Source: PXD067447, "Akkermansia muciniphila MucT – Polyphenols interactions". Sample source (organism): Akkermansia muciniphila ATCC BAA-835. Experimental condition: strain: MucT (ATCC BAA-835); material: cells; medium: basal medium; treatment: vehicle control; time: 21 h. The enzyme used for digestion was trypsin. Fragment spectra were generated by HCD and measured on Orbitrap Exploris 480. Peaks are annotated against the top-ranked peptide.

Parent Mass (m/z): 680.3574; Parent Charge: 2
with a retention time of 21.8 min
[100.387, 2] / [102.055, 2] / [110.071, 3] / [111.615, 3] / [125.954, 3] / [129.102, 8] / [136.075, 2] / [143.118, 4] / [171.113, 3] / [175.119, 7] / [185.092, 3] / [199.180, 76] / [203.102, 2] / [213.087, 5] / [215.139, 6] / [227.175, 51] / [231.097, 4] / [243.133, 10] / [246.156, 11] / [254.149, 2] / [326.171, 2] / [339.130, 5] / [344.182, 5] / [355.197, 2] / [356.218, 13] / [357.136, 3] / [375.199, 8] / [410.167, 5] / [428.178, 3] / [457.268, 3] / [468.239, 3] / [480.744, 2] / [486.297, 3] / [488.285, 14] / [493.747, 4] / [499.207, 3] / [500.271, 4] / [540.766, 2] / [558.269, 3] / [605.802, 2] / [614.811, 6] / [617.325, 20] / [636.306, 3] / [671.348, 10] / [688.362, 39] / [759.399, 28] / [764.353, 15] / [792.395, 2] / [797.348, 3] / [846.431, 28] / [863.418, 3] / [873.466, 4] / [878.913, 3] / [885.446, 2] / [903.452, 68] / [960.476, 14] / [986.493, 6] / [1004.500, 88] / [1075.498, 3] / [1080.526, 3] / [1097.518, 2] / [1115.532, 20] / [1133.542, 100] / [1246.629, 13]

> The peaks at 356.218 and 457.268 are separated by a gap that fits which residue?
gap=101.050; residue=threonine (T); residue mass=101.048

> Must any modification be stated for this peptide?
Nope.

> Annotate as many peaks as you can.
[(175.12, "y_1"), (246.16, "y_2"), (375.20, "y_3"), (488.29, "y_4"), (617.33, "y_5"), (688.36, "y_6"), (759.40, "y_7"), (846.43, "y_8"), (903.45, "y_9"), (1004.50, "y_10"), (1133.54, "y_11"), (1246.63, "y_12"), (227.18, "b_2"), (356.22, "b_3"), (457.27, "b_4"), (885.45, "y_9-H2O"), (986.49, "y_10-H2O"), (493.75, "y_10-H2O²⁺"), (1115.53, "y_11-H2O"), (558.27, "y_11-H2O²⁺"), (614.81, "y_12-H2O²⁺"), (199.18, "a_2"), (671.35, "precursor-H2O²⁺"), (203.10, "int ET-CO"), (213.09, "int ET-H2O"), (215.14, "int LE-CO"), (231.10, "int ET"), (243.13, "int LE"), (326.17, "int LET-H2O"), (344.18, "int LET"), (102.06, "immonium E")]

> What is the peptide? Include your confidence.
- ILETGSAAELEAR (prob. 0.99)

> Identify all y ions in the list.
y1, y2, y3, y4, y5, y6, y7, y8, y9, y10, y11 and y12.